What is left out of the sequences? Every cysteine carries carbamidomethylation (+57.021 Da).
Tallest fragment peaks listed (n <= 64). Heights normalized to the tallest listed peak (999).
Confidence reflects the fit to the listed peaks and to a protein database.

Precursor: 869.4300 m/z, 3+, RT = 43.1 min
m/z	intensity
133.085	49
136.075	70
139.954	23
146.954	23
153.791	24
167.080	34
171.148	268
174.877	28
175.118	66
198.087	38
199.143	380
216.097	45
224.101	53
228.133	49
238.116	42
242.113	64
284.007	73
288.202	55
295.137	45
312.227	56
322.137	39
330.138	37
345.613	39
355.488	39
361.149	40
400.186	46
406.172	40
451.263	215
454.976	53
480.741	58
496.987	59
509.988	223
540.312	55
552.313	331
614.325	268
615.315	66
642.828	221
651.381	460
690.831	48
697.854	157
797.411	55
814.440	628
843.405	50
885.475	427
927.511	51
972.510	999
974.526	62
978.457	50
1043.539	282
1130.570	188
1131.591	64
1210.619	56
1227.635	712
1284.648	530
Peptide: VVINNSTSYAGSQGPSASAYVTYIR via the M+1 peak (0.80); alternatively VVINNSTSYAGSQ(+0.98)GPSASAYVTYIR (0.05)
From protein: CCR4-NOT transcription complex subunit 4 (CNOT4, O95628)
Assigned peaks for the leading candidate: 136.075 immonium Y, 171.148 a2, 175.118 y1, 198.087 int SQ-H2O, 199.143 b2, 216.097 int SQ, 224.101 int GPS-H2O, 228.133 int IN, 242.113 int GPS, 288.202 y2, 312.227 b3, 322.137 int SYA, 330.138 int GSQG, 451.263 y3, 540.312 b5, 552.313 y4, 614.325 y11++, 642.828 y12++, 651.381 y5, 697.854 y13-H2O++, 797.411 b8-H2O, 814.440 y6, 885.475 y7, 972.510 y8, 1043.539 y9, 1130.570 y10, 1210.619 y11-NH3, 1227.635 y11, 1284.648 y12

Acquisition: The sample was sourced from Homo sapiens. The peptides result from digestion with trypsin. Peptide fragmentation: HCD.